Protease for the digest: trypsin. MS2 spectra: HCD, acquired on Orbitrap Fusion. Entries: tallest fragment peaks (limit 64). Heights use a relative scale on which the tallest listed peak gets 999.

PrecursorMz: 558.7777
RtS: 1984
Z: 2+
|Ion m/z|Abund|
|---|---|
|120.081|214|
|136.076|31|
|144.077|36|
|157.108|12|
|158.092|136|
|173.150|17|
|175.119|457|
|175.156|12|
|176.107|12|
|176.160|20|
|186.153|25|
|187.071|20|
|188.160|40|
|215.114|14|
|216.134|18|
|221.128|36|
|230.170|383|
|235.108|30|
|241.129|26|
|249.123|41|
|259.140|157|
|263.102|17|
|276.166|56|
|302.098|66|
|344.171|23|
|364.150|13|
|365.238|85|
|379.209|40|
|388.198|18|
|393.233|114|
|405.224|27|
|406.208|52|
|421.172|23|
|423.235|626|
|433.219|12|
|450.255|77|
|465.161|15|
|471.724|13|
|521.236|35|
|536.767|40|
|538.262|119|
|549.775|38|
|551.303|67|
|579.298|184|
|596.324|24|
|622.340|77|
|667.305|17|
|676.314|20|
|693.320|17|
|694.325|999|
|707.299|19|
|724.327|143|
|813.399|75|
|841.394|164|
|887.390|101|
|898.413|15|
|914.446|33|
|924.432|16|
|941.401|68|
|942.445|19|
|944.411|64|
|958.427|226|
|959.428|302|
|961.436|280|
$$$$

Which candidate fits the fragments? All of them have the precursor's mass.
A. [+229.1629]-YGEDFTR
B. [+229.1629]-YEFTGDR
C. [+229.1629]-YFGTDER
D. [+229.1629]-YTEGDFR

Final answer: A, [+229.1629]-YGEDFTR. Ion matches (b and y): 12 for A, 4 for B, 5 for C and 4 for D.

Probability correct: 0.99
What each peak is: 120.081 = imm. F | 136.076 = imm. Y | 157.108 = y1-18 | 158.092 = y1-17 | 175.119 = y1 | 187.071 = internal-GE | 221.128 = internal-FT-28 | 230.170 = tag ion | 235.108 = internal-DF-28 | 249.123 = internal-FT | 259.140 = y2-17 | 263.102 = internal-DF | 276.166 = y2 | 302.098 = internal-GED | 364.150 = internal-DFT | 365.238 = a1 | 393.233 = b1 | 405.224 = y3-18 | 406.208 = y3-17 | 423.235 = y3 | 450.255 = b2 | 521.236 = y4-17 | 538.262 = y4 | 549.775 = prec-18(2+) | 551.303 = a3 | 579.298 = b3 | 667.305 = y5 | 676.314 = b4-18 | 694.325 = b4 | 707.299 = y6-17 | 724.327 = y6 | 813.399 = a5 | 841.394 = b5 | 914.446 = a6 | 924.432 = b6-18 | 942.445 = b6